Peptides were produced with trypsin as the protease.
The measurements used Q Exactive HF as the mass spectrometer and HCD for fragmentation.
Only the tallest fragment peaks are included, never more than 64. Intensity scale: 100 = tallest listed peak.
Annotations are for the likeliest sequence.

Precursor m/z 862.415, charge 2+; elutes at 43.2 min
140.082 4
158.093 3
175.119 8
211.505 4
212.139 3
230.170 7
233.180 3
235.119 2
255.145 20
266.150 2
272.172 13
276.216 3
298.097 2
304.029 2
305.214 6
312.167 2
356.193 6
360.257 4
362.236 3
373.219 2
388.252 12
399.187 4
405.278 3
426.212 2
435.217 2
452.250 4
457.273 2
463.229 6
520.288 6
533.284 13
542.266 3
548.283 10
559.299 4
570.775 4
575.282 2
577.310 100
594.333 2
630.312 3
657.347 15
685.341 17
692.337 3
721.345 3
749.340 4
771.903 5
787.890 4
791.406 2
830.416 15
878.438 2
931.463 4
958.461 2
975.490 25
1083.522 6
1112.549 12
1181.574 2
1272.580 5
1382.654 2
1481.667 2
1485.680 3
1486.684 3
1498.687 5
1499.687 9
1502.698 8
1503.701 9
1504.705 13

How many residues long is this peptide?
Residues: 12.

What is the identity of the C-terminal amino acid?
Arginine, R.

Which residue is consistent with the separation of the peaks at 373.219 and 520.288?
The spacing of 147.069 matches phenylalanine (F), whose residue mass is 147.068.

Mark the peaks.
175.119 is y1 +R, 272.172 is y2 +P, 373.219 is y3 +T, 520.288 is y4 +F, 577.310 is y5 +G, 692.337 is y6 +D, 791.406 is y7 +V, 878.438 is y8 +S, 975.490 is y9 +P, 1112.549 is y10 +H, 1272.580 is y11 +C[+57.0215], 452.250 is b1 +[+304.2071]-M[+15.9949], 749.340 is b3 +C[+57.0215]H, 158.093 is y1-NH3, 255.145 is y2-NH3, 356.193 is y3-NH3, 559.299 is y5-H2O, 958.461 is y9-NH3, 548.283 is b2-CH4SO, 685.341 is b3-CH4SO, 1083.522 is b7-CH4SO, 721.345 is a3, 830.416 is parent-CH4SO++, 235.119 is internal HP, 298.097 is internal C[+57.0215]H, 399.187 is internal PSVD, 305.214 is cleaved tag

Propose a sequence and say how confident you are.
[+304.2071]-M[+15.9949]C[+57.0215]HPSVDGFTPR
Confidence in the match: 0.99